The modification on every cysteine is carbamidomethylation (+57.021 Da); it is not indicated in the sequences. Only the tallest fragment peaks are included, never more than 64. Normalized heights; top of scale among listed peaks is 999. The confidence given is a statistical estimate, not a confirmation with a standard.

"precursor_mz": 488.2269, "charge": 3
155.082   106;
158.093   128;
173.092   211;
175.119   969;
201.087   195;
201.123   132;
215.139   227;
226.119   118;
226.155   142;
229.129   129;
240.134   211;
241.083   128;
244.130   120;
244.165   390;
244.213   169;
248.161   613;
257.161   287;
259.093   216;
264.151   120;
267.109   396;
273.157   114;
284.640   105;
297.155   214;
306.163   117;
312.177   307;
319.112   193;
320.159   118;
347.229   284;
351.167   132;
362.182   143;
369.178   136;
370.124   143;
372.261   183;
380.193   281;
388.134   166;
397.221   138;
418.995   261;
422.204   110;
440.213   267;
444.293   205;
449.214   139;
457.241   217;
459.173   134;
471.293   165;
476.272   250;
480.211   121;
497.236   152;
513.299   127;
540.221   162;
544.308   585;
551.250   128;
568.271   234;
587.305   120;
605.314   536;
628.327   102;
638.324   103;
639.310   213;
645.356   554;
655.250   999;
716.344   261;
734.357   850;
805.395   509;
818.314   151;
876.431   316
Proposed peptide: HEICDYTGDKPK (0.99)
Species: Entamoeba histolytica
Identified fragments:
155.082   106 <?>;
158.093   128 <?>;
173.092   211 <?>;
175.119   969 <?>;
201.087   195 <?>;
201.123   132 <?>;
215.139   227 <?>;
226.119   118 <?>;
226.155   142 <y2-H2O>;
229.129   129 <?>;
240.134   211 <?>;
241.083   128 <?>;
244.130   120 <?>;
244.165   390 <y2>;
244.213   169 <?>;
248.161   613 <?>;
257.161   287 <?>;
259.093   216 <?>;
264.151   120 <?>;
267.109   396 <b2>;
273.157   114 <?>;
284.640   105 <?>;
297.155   214 <?>;
306.163   117 <?>;
312.177   307 <?>;
319.112   193 <?>;
320.159   118 <?>;
347.229   284 <?>;
351.167   132 <?>;
362.182   143 <b3-H2O>;
369.178   136 <?>;
370.124   143 <?>;
372.261   183 <y3>;
380.193   281 <b3>;
388.134   166 <?>;
397.221   138 <?>;
418.995   261 <?>;
422.204   110 <?>;
440.213   267 <?>;
444.293   205 <?>;
449.214   139 <?>;
457.241   217 <?>;
459.173   134 <?>;
471.293   165 <?>;
476.272   250 <?>;
480.211   121 <?>;
497.236   152 <?>;
513.299   127 <?>;
540.221   162 <b4>;
544.308   585 <y5>;
551.250   128 <?>;
568.271   234 <?>;
587.305   120 <?>;
605.314   536 <?>;
628.327   102 <y6-NH3>;
638.324   103 <?>;
639.310   213 <?>;
645.356   554 <y6>;
655.250   999 <b5>;
716.344   261 <?>;
734.357   850 <?>;
805.395   509 <?>;
818.314   151 <b6>;
876.431   316 <?>
Probably co-isolated: QKEAQAAEEEVTK (3+), giving y2 248.16, b2 257.16, y3 347.23, b4 457.24, y4 476.27, y5 605.31, y6 734.36, y7 805.40, y8 876.43

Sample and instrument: The origin of the sample is Entamoeba histolytica HM-1:IMSS. Digestion: trypsin. Note that the instrument was Orbitrap Fusion Lumos.